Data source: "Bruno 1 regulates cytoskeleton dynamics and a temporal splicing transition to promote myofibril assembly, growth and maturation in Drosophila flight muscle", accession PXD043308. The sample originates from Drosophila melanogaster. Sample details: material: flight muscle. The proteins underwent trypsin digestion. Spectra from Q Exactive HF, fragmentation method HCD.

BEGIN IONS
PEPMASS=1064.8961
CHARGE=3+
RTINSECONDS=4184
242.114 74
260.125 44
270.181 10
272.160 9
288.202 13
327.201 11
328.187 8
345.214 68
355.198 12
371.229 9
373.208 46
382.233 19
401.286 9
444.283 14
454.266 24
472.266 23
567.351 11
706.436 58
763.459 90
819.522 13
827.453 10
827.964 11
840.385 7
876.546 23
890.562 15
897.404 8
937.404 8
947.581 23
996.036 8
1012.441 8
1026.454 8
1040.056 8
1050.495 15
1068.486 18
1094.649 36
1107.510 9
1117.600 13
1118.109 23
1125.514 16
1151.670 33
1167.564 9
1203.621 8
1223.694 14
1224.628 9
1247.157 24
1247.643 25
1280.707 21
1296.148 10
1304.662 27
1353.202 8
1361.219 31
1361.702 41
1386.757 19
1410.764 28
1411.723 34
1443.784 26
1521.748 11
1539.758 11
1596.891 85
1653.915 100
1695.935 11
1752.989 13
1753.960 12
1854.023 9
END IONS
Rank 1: TTGIVLDSGDGVSHTVPIYEGFALPH(cam)AILR
Estimated confidence: 70%
Also possible: something else [30%]
Observed mass: 3191.666 Da
Peak identities:
242.114	b3-H2O
260.125	b3
270.181	internal-GIV
272.160	internal-TGI
288.202	y2
328.187	internal-VLD
345.214	a4
355.198	b4-H2O
371.229	internal-TGIV
373.208	b4
382.233	y6^2
401.286	y3
454.266	b5-H2O
567.351	b6-H2O
763.459	y6
827.453	y14^2
876.546	y7
947.581	y8
996.036	y17^2
1094.649	y9
1117.600	y20^2
1118.109	y20^2 isotope
1151.670	y10
1203.621	y22^2
1247.157	y23^2
1280.707	y11
1296.148	y24-NH3^2
1304.662	y24^2
1361.219	y25^2
1410.764	y26^2
1443.784	y12
1521.748	b16-H2O
1539.758	b16
1653.915	y14
1752.989	y15
1854.023	y16